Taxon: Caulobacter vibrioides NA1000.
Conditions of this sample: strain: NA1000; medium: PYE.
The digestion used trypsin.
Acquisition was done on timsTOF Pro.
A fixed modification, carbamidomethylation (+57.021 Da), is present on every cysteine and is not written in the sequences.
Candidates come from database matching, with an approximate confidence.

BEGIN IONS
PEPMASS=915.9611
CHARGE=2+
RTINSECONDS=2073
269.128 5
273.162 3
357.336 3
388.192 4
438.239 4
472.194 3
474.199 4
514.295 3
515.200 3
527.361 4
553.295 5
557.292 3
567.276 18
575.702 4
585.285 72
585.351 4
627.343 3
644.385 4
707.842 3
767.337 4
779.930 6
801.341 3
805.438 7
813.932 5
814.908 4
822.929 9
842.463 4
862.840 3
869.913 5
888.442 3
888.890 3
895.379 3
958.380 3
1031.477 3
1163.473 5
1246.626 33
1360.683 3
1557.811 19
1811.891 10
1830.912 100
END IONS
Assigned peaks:
m/z 527.361: y5
m/z 557.292: a6
m/z 567.276: b6-H2O
m/z 585.285: b6
m/z 805.438: y7
m/z 813.932: y15-H2O^2+
m/z 822.929: y15^2+
m/z 1246.626: y11
m/z 1557.811: y14
m/z 1830.912: precursor
Interpretation: GESPTLPQTDYDPIVAK
Confidence in the match: probable, 85%
Runners-up: nothing close
Modifications: none; Calculated mass: 1829.9047 Da; Precursor error: +1.6 ppm; Share of listed intensity explained: 69%; Protein match: CHASE2 membrane receptor (CCNA_00635, A0A0H3C5X1); Organism: Caulobacter vibrioides